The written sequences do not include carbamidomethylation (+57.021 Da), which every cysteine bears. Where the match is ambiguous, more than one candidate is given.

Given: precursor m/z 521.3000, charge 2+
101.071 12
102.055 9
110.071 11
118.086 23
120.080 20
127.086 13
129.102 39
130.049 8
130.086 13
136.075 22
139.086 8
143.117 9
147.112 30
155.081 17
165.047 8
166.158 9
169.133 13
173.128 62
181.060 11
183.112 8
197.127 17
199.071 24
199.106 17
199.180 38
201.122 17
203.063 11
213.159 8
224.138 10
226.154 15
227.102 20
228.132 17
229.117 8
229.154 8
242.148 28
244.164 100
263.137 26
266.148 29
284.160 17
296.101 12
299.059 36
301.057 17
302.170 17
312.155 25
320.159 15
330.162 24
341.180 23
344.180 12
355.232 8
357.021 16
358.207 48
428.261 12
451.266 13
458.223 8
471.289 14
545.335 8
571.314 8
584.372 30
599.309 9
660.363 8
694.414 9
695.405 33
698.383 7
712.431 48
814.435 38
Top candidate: [Acetyl]-SSIQLLNPK (confidence 99%)
Modified residues: acetylation on the N-terminus
Chemical formula: C46H80N12O15
Calculated monoisotopic mass: 1040.5866 Da
Matched intensity: 43%
Bond coverage: 7 of 8
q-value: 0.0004
From protein: T-complex protein 1 subunit zeta (DASC09_010120, A0AAV5QG01)
Protein positions: 2-10
Fragment ions:
  101.07 Imm-Q
  102.06 a(1)
  129.10 y(1)-H2O
  130.05 b(1)
  130.09 y(1)-NH3
  147.11 y(1)
  199.07 b(2)-H2O
  226.15 y(2)-H2O
  244.16 y(2)
  302.17 a(3)
  312.16 b(3)-H2O
  330.16 b(3)
  341.18 y(3)-NH3
  355.23 int IQL
  358.21 y(3)
  458.22 b(4)
  471.29 y(4)
  571.31 b(5)
  584.37 y(5)
  695.41 y(6)-NH3
  712.43 y(6)

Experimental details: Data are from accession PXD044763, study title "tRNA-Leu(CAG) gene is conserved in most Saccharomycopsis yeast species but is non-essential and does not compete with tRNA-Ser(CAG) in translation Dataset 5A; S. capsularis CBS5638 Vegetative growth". The analysed material came from Saccharomycopsis capsularis. For digestion, trypsin was used. Spectra from Q Exactive. The software merged each recognised isotope cluster into one peak at charge 1.